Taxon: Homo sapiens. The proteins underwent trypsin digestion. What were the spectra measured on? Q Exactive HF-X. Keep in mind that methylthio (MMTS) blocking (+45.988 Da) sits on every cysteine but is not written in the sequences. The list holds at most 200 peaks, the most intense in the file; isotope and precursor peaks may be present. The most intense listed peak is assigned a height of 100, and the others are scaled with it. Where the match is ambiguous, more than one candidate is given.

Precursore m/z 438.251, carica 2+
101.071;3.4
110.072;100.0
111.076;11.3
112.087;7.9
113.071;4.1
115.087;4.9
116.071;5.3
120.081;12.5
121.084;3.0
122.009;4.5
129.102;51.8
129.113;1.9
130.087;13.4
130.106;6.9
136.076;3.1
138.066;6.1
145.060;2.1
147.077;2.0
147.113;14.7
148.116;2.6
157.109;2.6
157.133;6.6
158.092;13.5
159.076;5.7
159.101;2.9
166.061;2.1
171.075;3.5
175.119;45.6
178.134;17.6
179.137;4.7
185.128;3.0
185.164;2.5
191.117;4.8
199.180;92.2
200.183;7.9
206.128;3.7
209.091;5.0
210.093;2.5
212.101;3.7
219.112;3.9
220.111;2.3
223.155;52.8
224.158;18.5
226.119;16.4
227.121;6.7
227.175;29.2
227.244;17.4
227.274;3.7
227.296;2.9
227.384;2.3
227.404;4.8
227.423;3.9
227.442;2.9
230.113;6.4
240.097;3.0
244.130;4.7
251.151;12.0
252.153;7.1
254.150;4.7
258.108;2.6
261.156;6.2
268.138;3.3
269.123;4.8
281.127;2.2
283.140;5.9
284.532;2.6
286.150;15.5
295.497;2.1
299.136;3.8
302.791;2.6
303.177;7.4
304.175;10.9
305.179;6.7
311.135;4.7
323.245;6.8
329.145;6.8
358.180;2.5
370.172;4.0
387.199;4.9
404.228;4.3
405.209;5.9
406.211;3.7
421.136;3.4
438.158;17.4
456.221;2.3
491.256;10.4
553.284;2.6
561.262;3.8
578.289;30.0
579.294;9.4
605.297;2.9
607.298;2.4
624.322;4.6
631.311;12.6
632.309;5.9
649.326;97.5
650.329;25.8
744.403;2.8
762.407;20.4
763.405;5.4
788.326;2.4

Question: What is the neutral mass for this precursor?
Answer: First m/z − 1.00728, then × 2: 874.487 Da.

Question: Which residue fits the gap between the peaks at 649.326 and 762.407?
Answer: The gap equals 113.081 and corresponds to leucine or isoleucine (L/I), which has a residue mass of 113.084.

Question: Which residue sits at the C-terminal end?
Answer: Arginine (R).

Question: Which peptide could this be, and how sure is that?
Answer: LLASSTQR, probability 0.99

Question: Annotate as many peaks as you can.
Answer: 101.071: immonium Q | 112.087: immonium R-17 | 129.113: immonium R | 157.109: y1-18 | 157.133: int. LA-28 | 158.092: y1-17 | 159.076: int. AS | 175.119: y1 | 185.128: int. LA | 199.180: a2 | 200.183: a2 isotope | 212.101: int. TQ-18 | 227.175: b2 | 230.113: int. TQ | 286.150: y2-17 | 303.177: y2 | 387.199: y3-17 | 404.228: y3 | 491.256: y4 | 561.262: y5-17 | 578.289: y5 | 579.294: y5 isotope | 631.311: y6-18 | 632.309: y6-18 isotope | 649.326: y6 | 650.329: y6 isotope | 744.403: y7-18 | 762.407: y7 | 763.405: y7 isotope

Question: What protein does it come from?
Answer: AP-3 complex subunit delta-1 (AP3D1, O14617), residues 468 to 475.

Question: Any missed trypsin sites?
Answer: Count: 0.